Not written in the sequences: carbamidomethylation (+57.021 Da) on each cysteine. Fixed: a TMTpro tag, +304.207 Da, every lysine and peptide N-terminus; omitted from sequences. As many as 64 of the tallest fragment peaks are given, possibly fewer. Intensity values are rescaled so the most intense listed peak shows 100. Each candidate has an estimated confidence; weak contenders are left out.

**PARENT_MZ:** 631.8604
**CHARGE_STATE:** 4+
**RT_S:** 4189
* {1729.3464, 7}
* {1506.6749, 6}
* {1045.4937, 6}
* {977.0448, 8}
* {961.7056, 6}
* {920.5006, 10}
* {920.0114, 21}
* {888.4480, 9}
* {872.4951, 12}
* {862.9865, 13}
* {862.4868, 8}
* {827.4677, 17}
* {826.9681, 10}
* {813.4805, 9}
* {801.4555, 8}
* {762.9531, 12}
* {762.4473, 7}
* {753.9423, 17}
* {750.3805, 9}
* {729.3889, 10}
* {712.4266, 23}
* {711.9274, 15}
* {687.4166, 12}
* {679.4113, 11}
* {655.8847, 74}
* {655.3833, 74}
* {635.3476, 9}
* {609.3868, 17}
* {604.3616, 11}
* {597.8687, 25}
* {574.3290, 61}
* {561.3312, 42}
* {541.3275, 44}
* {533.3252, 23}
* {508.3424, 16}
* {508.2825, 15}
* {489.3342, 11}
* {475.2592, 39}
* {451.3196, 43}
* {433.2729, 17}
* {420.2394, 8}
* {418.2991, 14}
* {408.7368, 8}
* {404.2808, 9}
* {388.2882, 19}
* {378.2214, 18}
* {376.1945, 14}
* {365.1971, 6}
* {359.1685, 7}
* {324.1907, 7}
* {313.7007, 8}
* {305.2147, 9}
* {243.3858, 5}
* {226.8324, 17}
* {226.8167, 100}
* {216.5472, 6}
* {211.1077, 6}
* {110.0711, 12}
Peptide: GASEKLDLTEANIVVSGGR
Confidence: 99%
Mods: only the fixed ones | Monoisotopic mass: 2523.4154 Da | Intensity explained: 49% | Bonds covered: 12 of 18 | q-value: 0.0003 | Protein: Electron transfer flavoprotein subunit alpha (etfA, Q6MRQ3) | Neutral mass: 2523.412 Da
Peak labels: 655.8847 b7²⁺ iso1 | 655.3833 b7²⁺ | 574.3290 y6 | 541.3275 b5²⁺ | 475.2592 y5 | 597.8687 b6²⁺ | 712.4266 b8²⁺ iso1 | 433.2729 b2 | 753.9423 b9-NH3²⁺ | 827.4677 b10²⁺ iso1 | 711.9274 b8²⁺ | 376.1945 y4 | 862.9865 b11²⁺ iso1 | 872.4951 y9 | 687.4166 y7 | 762.9531 b9²⁺ iso1 | 826.9681 b10²⁺ | 305.2147 cleaved tag | 862.4868 b11²⁺ | 801.4555 y8 | 762.4473 b9²⁺ | 359.1685 y4-NH3

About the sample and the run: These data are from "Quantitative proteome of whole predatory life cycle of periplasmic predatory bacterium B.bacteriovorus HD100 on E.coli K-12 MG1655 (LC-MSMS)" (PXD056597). Species sampled: Bdellovibrio bacteriovorus HD100. Experimental condition: strain: HD100 and K-12 MG1655; material: cell pellet; genotype: wild type; medium: Ca/HEPES buffer. The peptides result from digestion with trypsin. Instrument = Orbitrap Fusion Lumos.